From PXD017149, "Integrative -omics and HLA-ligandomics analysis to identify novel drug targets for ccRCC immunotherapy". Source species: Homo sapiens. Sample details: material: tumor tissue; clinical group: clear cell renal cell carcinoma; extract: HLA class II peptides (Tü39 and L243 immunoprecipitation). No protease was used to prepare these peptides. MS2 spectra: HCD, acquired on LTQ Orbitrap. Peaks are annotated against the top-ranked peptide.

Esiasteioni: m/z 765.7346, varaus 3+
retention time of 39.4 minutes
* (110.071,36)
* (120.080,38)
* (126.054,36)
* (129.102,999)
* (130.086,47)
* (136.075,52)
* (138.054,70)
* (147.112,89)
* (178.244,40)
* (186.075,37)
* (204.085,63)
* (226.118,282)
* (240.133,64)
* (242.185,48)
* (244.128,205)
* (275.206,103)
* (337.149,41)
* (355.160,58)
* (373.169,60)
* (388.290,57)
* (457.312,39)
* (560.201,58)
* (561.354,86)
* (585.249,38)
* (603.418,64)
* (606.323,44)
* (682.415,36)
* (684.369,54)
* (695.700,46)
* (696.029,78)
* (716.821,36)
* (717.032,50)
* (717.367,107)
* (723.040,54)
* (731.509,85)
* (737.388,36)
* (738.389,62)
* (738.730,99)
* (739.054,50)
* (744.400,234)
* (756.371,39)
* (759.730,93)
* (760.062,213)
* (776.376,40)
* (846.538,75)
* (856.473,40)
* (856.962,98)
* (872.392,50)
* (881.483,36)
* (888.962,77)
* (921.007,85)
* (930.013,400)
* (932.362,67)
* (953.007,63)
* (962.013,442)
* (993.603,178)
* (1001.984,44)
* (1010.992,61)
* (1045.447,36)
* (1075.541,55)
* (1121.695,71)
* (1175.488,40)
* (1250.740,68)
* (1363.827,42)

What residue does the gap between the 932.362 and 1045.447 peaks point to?
The observed gap, 113.085, agrees with the residue mass of leucine or isoleucine (L/I), 113.084.

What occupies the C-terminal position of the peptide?
K = lysine.

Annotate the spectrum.
y1 +K (147.112), y2 +K (275.206), y3 +L (388.290), y5 +SK (603.418), y6 +K (731.509), y7 +D (846.538), y8 +F (993.603), y9 +K (1121.695), y9++ (561.354), y10 +E (1250.740), y11 +I (1363.827), y11++ (682.415), y16++ (962.013), b3 +(ac)-SDK (373.169), b5 +PD (585.249), b8 +M(ox)AE (932.362), b9 +I (1045.447), b17++ (1010.992), y1-H2O (129.102), y1-NH3 (130.086), y16-CH4SO++ (930.013), y16-H2O++ (953.007), b3-H2O (355.160), b12-NH3++ (716.821), b17-H2O++ (1001.984), precursor-CH4SO+++ (744.400), precursor-H2O+++ (759.730), precursor-NH3+++ (760.062), int. KSKL (457.312), int. PDM(ox)AE (560.201), immonium F (120.080)

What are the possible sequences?
- (ac)-SDKPDM(ox)AEIEKFDKSKLKK: confident

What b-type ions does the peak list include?
b3, b5, b8, b9 and b17.

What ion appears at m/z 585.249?
The peak at m/z 585.249 is the ion b5, which here means the first 5 residues (SDKPD), charge 1+.

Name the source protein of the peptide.
Thymosin beta-4 (TMSB4X, P62328), residues 2 to 20.